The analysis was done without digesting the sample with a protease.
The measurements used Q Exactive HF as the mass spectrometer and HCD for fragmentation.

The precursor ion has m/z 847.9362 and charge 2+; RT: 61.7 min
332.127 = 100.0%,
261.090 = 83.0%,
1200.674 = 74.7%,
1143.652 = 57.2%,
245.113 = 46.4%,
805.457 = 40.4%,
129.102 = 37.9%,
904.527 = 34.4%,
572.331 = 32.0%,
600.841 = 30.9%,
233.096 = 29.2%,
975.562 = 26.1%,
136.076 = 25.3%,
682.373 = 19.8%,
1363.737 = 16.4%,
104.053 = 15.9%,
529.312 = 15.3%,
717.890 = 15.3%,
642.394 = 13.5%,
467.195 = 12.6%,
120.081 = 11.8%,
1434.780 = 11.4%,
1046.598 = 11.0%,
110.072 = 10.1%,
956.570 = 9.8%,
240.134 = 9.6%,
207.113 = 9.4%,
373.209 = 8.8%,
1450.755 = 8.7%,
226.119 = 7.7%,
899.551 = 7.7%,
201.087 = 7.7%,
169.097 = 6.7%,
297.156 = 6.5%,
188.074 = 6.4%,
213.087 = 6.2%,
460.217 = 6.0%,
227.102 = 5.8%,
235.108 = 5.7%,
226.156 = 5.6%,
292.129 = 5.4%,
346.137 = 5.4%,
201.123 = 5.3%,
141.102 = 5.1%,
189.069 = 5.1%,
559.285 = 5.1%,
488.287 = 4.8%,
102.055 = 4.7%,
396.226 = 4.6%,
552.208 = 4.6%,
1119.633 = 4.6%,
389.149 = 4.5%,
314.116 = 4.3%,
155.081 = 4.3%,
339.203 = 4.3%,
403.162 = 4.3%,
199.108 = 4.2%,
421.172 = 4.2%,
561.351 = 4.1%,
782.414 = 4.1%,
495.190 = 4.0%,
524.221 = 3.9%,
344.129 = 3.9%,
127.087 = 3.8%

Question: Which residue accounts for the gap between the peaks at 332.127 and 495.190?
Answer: Delta = 163.063; match: tyrosine (Y) (residue mass 163.063).

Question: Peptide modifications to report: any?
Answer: Nope.

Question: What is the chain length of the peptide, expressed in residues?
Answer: A total of 15 residues.

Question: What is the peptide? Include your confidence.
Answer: MEAYGPAAVYLRKPE, firm

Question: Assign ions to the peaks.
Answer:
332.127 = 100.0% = b_3+,
261.090 = 83.0% = b_2+,
1200.674 = 74.7% = y_11+,
1143.652 = 57.2% = y_10+,
245.113 = 46.4% = y_2+,
805.457 = 40.4% = y_6+,
129.102 = 37.9% = ?,
904.527 = 34.4% = y_7+,
572.331 = 32.0% = y_10++,
600.841 = 30.9% = y_11++,
233.096 = 29.2% = a_2+,
975.562 = 26.1% = y_8+,
136.076 = 25.3% = Imm-Y,
682.373 = 19.8% = y_12++,
1363.737 = 16.4% = y_12+,
104.053 = 15.9% = Imm-M,
529.312 = 15.3% = y_4+,
717.890 = 15.3% = y_13++,
642.394 = 13.5% = y_5+,
467.195 = 12.6% = a_4+,
120.081 = 11.8% = ?,
1434.780 = 11.4% = y_13+,
1046.598 = 11.0% = y_9+,
110.072 = 10.1% = ?,
956.570 = 9.8% = ?,
240.134 = 9.6% = internal PAA,
207.113 = 9.4% = internal AY-CO,
373.209 = 8.8% = y_3+,
1450.755 = 8.7% = b_13+,
226.119 = 7.7% = internal GPA,
899.551 = 7.7% = ?,
201.087 = 7.7% = internal EA,
169.097 = 6.7% = internal PA,
297.156 = 6.5% = internal GPAA,
188.074 = 6.4% = ?,
213.087 = 6.2% = ?,
460.217 = 6.0% = ?,
227.102 = 5.8% = y_2-H2O+,
235.108 = 5.7% = internal AY,
226.156 = 5.6% = internal KP,
292.129 = 5.4% = internal AYG,
346.137 = 5.4% = ?,
201.123 = 5.3% = ?,
141.102 = 5.1% = internal PA-CO,
189.069 = 5.1% = ?,
559.285 = 5.1% = ?,
488.287 = 4.8% = y_8++,
102.055 = 4.7% = Imm-E,
396.226 = 4.6% = ?,
552.208 = 4.6% = b_5+,
1119.633 = 4.6% = ?,
389.149 = 4.5% = ?,
314.116 = 4.3% = b_3-H2O+,
155.081 = 4.3% = internal GP,
339.203 = 4.3% = internal PAAV,
403.162 = 4.3% = ?,
199.108 = 4.2% = ?,
421.172 = 4.2% = internal EAYG,
561.351 = 4.1% = internal YLRK,
782.414 = 4.1% = y_14++,
495.190 = 4.0% = b_4+,
524.221 = 3.9% = a_5+,
344.129 = 3.9% = ?,
127.087 = 3.8% = internal GP-CO

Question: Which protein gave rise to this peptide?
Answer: Fast skeletal muscle myosin heavy chain isoform 2 (G0YU49), residues 7 to 21; the same sequence is also encoded elsewhere (other genes: 4).

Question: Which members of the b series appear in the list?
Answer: b2, b3, b4, b5 and b13.